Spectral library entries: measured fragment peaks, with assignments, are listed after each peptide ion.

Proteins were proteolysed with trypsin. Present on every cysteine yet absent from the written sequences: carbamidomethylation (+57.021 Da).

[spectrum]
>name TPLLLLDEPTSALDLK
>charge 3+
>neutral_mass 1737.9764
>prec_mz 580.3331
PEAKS
120.081:0.636
127.050:0.110
129.102:0.502 "y1-H2O"
130.086:0.377 "y1-NH3"
131.081:0.076 "int(SA-CO)"
143.118:0.185
147.113:0.596 "y1"
149.047:0.065
157.133:0.067
159.076:0.129 "int(SA)"
166.097:0.069
171.112:0.214 "a2"
173.056:0.123
173.129:0.124
181.098:0.092 "b2-H2O"
183.113:0.115
199.108:0.343 "b2"
199.181:0.202 "int(LL-CO)"
201.124:0.114 "int(LD-CO)"
211.145:0.123 "int(PL)"
213.114:0.074
217.333:0.073
227.176:0.129 "int(LL)"
229.118:0.119 "int(LD)"
260.197:0.961 "y2"
272.161:0.161 "int(SAL)"
276.136:0.161
281.707:0.080
286.140:0.127 "int(PTS)"
294.181:0.543 "b3-H2O"
300.155:0.157 "int(ALD)"
312.191:0.209 "b3"
324.227:0.333 "int(PLL)"
355.160:0.099
367.914:0.084
375.224:0.192 "y3"
387.186:0.127 "int(SALD)"
397.280:0.118 "a4"
416.196:0.109
425.276:0.378 "b4"
441.250:0.350
462.270:0.109
510.367:0.130 "a5"
538.359:0.362 "b5"
559.336:0.107
569.307:0.642
585.287:0.172 "int(PTSALD)"
611.519:0.119
618.588:0.115
630.463:0.120
646.381:0.662 "y6"
651.439:0.169 "b6"
665.427:0.124 "int(PLLLLD)"
674.217:0.101
716.376:0.745
747.425:0.427 "y7"
757.409:0.211
766.470:0.355 "b7"
787.417:0.681
844.479:0.165 "y8"
874.441:1.000
895.513:0.175 "b8"
1302.863:0.132
1582.465:0.131
ID confidence: very high